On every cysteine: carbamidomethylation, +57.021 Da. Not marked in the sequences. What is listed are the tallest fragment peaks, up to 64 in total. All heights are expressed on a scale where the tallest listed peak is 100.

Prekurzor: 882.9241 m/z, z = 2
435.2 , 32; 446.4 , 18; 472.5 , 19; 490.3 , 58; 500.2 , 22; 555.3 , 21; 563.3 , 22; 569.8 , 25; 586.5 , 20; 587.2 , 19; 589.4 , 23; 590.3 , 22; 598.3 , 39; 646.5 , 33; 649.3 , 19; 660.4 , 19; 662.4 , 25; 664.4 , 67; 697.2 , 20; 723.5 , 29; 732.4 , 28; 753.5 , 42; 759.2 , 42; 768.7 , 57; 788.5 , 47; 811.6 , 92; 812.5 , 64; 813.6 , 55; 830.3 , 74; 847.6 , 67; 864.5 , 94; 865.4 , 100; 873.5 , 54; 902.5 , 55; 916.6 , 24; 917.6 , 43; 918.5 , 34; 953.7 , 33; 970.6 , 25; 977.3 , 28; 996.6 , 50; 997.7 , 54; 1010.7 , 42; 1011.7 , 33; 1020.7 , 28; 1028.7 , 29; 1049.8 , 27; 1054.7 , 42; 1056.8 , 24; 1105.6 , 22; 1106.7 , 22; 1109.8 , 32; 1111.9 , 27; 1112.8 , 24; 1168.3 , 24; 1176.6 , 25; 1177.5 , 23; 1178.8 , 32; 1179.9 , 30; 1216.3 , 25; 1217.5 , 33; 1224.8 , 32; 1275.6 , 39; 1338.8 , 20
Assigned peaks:
490.3 → y4
589.4 → y5 +V
660.4 → y6 +A
788.5 → y7 +Q
902.5 → y8 +N
1178.8 → y10 +YL
500.2 → b4
977.3 → b8
1105.6 → b9 +Q
1176.6 → b10 +A
1275.6 → b11 +V
732.4 → b6-H2O
1177.5 → b10 isotope
1179.9 → y10 isotope
Matches:
1. [Formyl]-NDLESYLNQAVEVSR | 85%
2. something unlisted | 15%
Formula: C74H117N21O29; Calculated mass: 1763.8326 Da; Precursor mass error: +0.6 ppm; Share of listed intensity explained: 19%; Cleavages seen: 7 of 14; Precursor neutral mass: 1763.834 Da

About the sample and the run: The sample was prepared from Saccharomyces cerevisiae. Recorded for this sample: material: Snf2-GFP affinity purification; extract: GFP nanobody pull-down, in-gel trypsin digest. Protein cleavage by trypsin. Acquisition was done on Orbitrap Fusion. Expect fragment mass errors of up to 0.5 m/z.